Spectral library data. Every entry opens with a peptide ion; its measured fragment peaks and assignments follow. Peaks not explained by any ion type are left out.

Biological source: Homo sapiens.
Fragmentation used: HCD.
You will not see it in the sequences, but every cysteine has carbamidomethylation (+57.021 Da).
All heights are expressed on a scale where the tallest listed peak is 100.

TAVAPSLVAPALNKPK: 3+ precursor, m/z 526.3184
129.10 20 y1-H2O
145.10 100 a2
147.11 7 y1
173.09 68 b2
227.14 7 y2-NH3
244.17 7 y2
256.13 5 int(APS)
272.16 20 b3
298.18 28 int(PSL)
384.24 49 y7++
397.25 8 int(PSLV)
419.76 7 y8++
468.28 12 int(PSLVA)
509.27 10 b6-H2O
524.32 11 int(PALNK)
617.88 22 y12++
622.36 12 b7-H2O
640.37 8 b7
653.40 11 y13++
653.90 11 y13++ iso1
670.43 8 y6
702.93 9 y14++
767.48 65 y7
838.51 28 y8
937.58 9 y9
Assignment confidence: very strong, 99%

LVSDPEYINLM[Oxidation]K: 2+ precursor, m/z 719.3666
130.09 1 y1-NH3
147.11 2 y1
175.07 2 int(SD-CO)
185.16 100 a2
187.11 2 int(VS)
199.11 4 int(PE-CO)
203.07 2 int(SD)
213.09 1 int(DP)
213.16 50 b2
227.10 9 int(PE)
228.13 2 int(IN)
230.15 1 y2-CH4SO
282.18 1 b3-H2O
284.12 2 int(VSD-H2O)
294.15 7 y2
300.19 6 b3
302.13 3 int(VSD)
342.13 2 int(DPE)
343.23 1 y3-CH4SO
375.17 1 int(NLM[Oxidation])
390.16 7 int(PEY)
397.21 5 b4-H2O
407.23 6 y3
415.22 9 b4
429.16 2 int(SDPE)
457.27 7 y4-CH4SO
480.26 7 y8-CH4SO++
503.25 6 y8-H2O++
504.25 2 y4-NH3
505.19 1 int(DPEY)
512.26 41 y8++
521.27 19 y4
569.78 1 y9++
570.36 4 y5-CH4SO
604.28 1 y10-H2O++
634.36 12 y5
730.38 7 int(PEYINL)
733.42 7 y6-CH4SO
797.42 16 y6
804.38 2 b7
862.47 3 y7-CH4SO
926.46 8 y7
959.51 35 y8-CH4SO
1005.49 2 y8-H2O
1006.50 3 y8-NH3
1023.51 64 y8
1074.54 4 y9-CH4SO
1138.54 9 y9
1161.57 27 y10-CH4SO
1207.56 1 y10-H2O
1208.54 2 y10-NH3
1225.57 46 y10
Assignment confidence: very strong, 99%